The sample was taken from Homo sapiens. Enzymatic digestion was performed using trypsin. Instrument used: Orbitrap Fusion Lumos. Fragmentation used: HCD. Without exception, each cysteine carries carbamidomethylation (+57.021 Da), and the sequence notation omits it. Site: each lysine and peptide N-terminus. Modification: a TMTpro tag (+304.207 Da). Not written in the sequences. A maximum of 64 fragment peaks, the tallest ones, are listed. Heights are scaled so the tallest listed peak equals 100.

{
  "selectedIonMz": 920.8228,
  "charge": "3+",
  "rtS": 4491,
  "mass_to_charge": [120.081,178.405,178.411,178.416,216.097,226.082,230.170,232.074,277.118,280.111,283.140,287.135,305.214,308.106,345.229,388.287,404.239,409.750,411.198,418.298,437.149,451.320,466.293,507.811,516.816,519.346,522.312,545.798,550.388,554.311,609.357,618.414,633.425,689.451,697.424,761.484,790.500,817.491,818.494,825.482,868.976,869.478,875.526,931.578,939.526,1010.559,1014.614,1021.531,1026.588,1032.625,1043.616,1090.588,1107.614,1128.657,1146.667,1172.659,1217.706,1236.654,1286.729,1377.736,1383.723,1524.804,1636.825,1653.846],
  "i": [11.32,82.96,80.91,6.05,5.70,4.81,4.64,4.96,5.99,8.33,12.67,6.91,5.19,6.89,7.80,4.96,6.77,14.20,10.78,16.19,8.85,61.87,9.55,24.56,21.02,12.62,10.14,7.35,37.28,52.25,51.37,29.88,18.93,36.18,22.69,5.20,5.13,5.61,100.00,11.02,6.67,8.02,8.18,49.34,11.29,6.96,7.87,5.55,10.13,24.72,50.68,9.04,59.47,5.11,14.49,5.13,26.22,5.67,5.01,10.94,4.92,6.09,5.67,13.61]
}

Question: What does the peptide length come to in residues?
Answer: 19 residues long.

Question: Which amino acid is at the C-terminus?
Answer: Lysine (K).

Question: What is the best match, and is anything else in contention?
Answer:
1) LTVAEITNACFEPANQM(ox)VK (confident, 99%)

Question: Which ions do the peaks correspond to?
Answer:
120.081 F immonium
216.097 internal TN
232.074 internal AC
277.118 internal FE
280.111 internal CF-CO
283.140 internal PAN
287.135 internal TNA
305.214 whole tag
308.106 internal CF
411.198 internal PANQ
418.298 b1
437.149 internal CFE
451.320 y1
519.346 b2
522.312 y7-CH4SO++
545.798 y7-NH3++
550.388 y2
554.311 y7++
618.414 b3
633.425 y3-CH4SO
689.451 b4
697.424 y3
761.484 y4-CH4SO
790.500 a5
818.494 b5
825.482 y4
875.526 y5-CH4SO
931.578 b6
939.526 y5
1010.559 y6
1014.614 b7-H2O
1032.625 b7
1043.616 y7-CH4SO
1090.588 y7-NH3
1107.614 y7
1128.657 b8-H2O
1146.667 b8
1172.659 y8-CH4SO
1217.706 b9
1236.654 y8
1377.736 b10
1383.723 y9
1524.804 b11
1636.825 b12-NH3
1653.846 b12

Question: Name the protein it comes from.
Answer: Tubulin alpha-1C chain (TUBA1C, Q9BQE3), residues 286 to 304.